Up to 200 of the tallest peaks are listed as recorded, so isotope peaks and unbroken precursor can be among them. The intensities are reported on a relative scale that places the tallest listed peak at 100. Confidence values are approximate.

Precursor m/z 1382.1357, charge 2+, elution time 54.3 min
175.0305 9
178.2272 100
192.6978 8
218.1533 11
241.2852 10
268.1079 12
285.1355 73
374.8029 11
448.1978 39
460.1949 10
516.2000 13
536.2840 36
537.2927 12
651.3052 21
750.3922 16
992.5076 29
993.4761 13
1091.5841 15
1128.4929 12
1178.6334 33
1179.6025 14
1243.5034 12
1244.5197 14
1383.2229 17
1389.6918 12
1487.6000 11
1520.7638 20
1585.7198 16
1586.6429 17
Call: FHYGPDTYFDNEVSVLEVDGNFAK, good
PTMs: none; Error: +2.5 ppm; Share of listed intensity explained: 48%; Protein match: Uncharacterized protein (I4F81_005541, A0ACC3BYM7); Order taken from the database: F1-H2, G4-F9, N11-S14, L16-E17, G20-F22, A23-K24
Marked peaks: b2 (285.1355); b3 (448.1978); y5 (536.2840); y9 (992.5076); y6 (651.3052); y14 (1520.7638); y7 (750.3922); y10 (1091.5841); y13-NH3 (1389.6918); b9 (1128.4929); b10 (1243.5034); y2 (218.1533)

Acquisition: The biological source of the sample is Pyropia haitanensis. The study asks how the intertidal red alga Neoporphyra haitanensis responds at the protein level to desiccation and rehydration cycling. Thalli were air-dried to set relative water contents and then rehydrated. These runs compare fully hydrated thalli with thalli dried to 5% relative water content, using label-free proteomics. The sample: material: thalli; treatment: desiccation to 5% relative water content. Protein cleavage by trypsin. The instrument was Orbitrap Fusion Lumos, and the fragmentation method was HCD.